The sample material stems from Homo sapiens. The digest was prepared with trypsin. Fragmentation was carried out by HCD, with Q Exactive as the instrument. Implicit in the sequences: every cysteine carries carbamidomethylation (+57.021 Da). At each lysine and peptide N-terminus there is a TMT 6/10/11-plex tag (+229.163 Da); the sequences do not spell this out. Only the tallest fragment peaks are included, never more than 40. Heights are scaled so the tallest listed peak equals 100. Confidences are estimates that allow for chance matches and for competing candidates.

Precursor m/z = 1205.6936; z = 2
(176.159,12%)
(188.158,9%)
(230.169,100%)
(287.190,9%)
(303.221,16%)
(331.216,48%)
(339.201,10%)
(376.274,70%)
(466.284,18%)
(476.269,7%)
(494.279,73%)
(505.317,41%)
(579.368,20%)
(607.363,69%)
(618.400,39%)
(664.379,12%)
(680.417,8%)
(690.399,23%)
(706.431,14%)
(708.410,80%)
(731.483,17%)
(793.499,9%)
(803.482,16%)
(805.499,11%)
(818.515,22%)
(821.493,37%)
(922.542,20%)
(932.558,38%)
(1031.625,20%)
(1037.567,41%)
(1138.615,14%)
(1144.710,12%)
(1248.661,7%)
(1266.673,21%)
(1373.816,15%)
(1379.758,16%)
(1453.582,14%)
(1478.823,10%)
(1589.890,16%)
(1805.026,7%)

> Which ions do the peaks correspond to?
230.169 -> intact tag | 303.221 -> a(1) | 331.216 -> b(1) | 376.274 -> y(1) | 466.284 -> a(2) | 476.269 -> b(2)-H2O | 494.279 -> b(2) | 505.317 -> y(2) | 579.368 -> a(3) | 607.363 -> b(3) | 618.400 -> y(3) | 680.417 -> a(4) | 690.399 -> b(4)-H2O | 708.410 -> b(4) | 731.483 -> y(4) | 793.499 -> a(5) | 803.482 -> b(5)-H2O | 818.515 -> y(5) | 821.493 -> b(5) | 922.542 -> b(6) | 932.558 -> y(6) | 1031.625 -> y(7) | 1037.567 -> b(7) | 1138.615 -> b(8) | 1144.710 -> y(8) | 1248.661 -> b(9)-H2O | 1266.673 -> b(9) | 1373.816 -> y(10) | 1379.758 -> b(10) | 1478.823 -> b(11) | 1589.890 -> y(12)

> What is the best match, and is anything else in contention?
TYLTITDTQLVNSLLEK (confidence 0.99)

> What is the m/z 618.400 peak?
For m/z 618.400, the assignment is y(3): the last 3 residues (LEK), charge 1+.

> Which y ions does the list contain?
y1, y2, y3, y4, y5, y6, y7, y8, y10 and y12.

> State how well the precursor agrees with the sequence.
The theoretical m/z is 1205.6959, which gives an error of -1.9 ppm.

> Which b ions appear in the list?
b1, b2, b3, b4, b5, b6, b7, b8, b9, b10 and b11.